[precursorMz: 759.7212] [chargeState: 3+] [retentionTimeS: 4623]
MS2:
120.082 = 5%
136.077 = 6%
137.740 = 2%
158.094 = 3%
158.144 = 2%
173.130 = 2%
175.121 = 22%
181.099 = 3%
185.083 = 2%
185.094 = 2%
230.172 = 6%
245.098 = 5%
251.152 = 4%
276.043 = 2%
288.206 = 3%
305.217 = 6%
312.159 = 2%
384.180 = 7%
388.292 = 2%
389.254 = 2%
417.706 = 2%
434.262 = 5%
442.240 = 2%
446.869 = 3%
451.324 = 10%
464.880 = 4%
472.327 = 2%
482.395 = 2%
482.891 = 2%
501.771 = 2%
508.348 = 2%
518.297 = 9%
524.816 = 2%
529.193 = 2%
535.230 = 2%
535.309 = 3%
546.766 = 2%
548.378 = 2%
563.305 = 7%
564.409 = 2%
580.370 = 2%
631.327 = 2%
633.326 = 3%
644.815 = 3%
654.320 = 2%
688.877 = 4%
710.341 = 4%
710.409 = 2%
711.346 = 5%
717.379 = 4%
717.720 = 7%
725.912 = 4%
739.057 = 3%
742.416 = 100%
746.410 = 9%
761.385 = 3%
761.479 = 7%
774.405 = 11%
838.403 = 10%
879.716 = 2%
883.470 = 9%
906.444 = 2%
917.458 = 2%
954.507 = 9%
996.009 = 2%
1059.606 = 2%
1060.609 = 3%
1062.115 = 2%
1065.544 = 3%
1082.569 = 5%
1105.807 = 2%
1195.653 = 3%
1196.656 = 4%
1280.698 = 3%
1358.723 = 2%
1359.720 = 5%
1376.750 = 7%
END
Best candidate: [TMTpro]-EEM[Oxidation]QPM[Oxidation]LQAHLDELTR
Match probability: 99%
Also possible: none
Calculated mass: 2276.1102 Da | Error: +13.9 ppm | Matched intensity: 32% | Cleavages seen: 13 of 15 | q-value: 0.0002 | Source protein: Roundabout homolog 2 (Robo2, Q7TPD3) | Residues: 1162-1177 | Stretches of unproven order: P5-M6, L14-T15
Peak identities: 158.094 -> y1-NH3+ | 175.121 -> y1+ | 305.217 -> cleaved tag | 389.254 -> y3+ | 434.262 -> b1+ | 442.240 -> y7++ | 518.297 -> y4+ | 535.309 -> a2+ | 563.305 -> b2+ | 633.326 -> y5+ | 710.341 -> b3+ | 746.410 -> y6+ | 774.405 -> b4-CH4SO+ | 838.403 -> b4+ | 883.470 -> y7+ | 954.507 -> y8+ | 1065.544 -> y9-NH3+ | 1082.569 -> y9+ | 1195.653 -> y10+ | 1196.656 -> y10+ iso1

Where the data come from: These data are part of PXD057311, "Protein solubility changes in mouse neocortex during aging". Species sampled: Mus musculus. Sample details: run type: fraction series; material: neocortex; fraction: basic pH fraction 42. The digest was prepared with trypsin. The instrument was Orbitrap Exploris 480, and the fragmentation method was HCD.